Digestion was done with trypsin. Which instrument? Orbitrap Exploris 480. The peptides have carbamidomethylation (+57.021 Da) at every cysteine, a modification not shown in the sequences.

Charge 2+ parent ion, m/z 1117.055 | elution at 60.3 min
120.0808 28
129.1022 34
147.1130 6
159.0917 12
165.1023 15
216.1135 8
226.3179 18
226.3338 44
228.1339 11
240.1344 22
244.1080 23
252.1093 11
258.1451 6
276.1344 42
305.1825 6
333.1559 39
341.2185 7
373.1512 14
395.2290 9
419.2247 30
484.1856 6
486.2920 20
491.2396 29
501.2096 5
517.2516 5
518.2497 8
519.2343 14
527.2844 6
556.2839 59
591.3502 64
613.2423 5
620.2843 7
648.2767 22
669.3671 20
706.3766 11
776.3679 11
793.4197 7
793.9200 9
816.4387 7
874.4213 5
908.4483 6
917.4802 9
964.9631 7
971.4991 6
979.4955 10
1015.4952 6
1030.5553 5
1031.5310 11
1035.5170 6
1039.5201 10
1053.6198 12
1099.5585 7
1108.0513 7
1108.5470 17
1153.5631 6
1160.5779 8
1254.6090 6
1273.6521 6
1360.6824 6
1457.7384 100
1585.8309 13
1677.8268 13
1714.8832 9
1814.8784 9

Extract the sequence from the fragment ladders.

The precursor, m/z 1117.055 with charge state 2+, has neutral mass 2232.095 Da.

Take water plus a proton (19.018) as the start and read the y series from the C-terminus:
y1 147.1130: +128.0952 = K
y3 305.1825: +158.0695 = a gap, perhaps A + S, or G + T
y4 419.2247: +114.0422 = N
y5 556.2839: +137.0592 = H
y6 669.3671: +113.0832 = L/I
y7 816.4387: +147.0716 = F
y8 917.4802: +101.0415 = T
y9 1031.5310: +114.0508 = N
y10 1160.5779: +129.0469 = E
y11 1273.6521: +113.0742 = L/I
y12 1360.6824: +87.0303 = S
y13 1457.7384: +97.0560 = P
y14 1585.8309: +128.0925 = K
y15 1714.8832: +129.0523 = E
Gap between the last y ion and the whole peptide (MH+): 518.22 = a gap, left open

b series, read from the N-terminus, beginning at a proton (1.007):
b2 276.1344: +275.1271 = a gap, perhaps F + Q, or K + M(+15.99)
b3 333.1559: +57.0215 = G
b4 519.2343: +186.0784 = W
b5 648.2767: +129.0424 = E
b6 776.3679: +128.0912 = K
b? 1677.8268: +901.4589 = a gap, left open
b? 1814.8784: +137.0516 = H

Sequence with mass gaps: <275.1271>GWEKPSLENTFLHN<158.0695>K. L = Leu or Ile.

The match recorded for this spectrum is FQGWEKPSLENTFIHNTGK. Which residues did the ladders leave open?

The gap of 275.1271 is FQ, calculated 275.127.
The gap of 158.0695 is TG, calculated 158.069.
Calculated mass 2232.096 Da; observed 2232.095 Da.

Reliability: confident
What each peak is:
1457.7384: y13
556.2839: y5
276.1344: b2
333.1559: b3
129.1022: y1-H2O
419.2247: y4
491.2396: a4
120.0808: imm(F)
244.1080: internal GW
240.1344: internal EK-H2O
648.2767: b5
669.3671: y6
1108.5470: prec-NH3^2
519.2343: b4
373.1512: internal GWE
1677.8268: b14
1585.8309: y14
159.0917: imm(W)
1031.5310: y9
252.1093: internal HN
776.3679: b6
979.4955: y17^2
917.4802: y8
793.9200: y14^2+i
1714.8832: y15
1814.8784: b15
1160.5779: y10
216.1135: internal GW-CO
793.4197: y14^2
816.4387: y7
964.9631: b16^2
1108.0513: prec-H2O^2
620.2843: a5
147.1130: y1
1273.6521: y11
305.1825: y3
1360.6824: y12
258.1451: internal EK
1015.4952: b17^2
501.2096: internal QGWE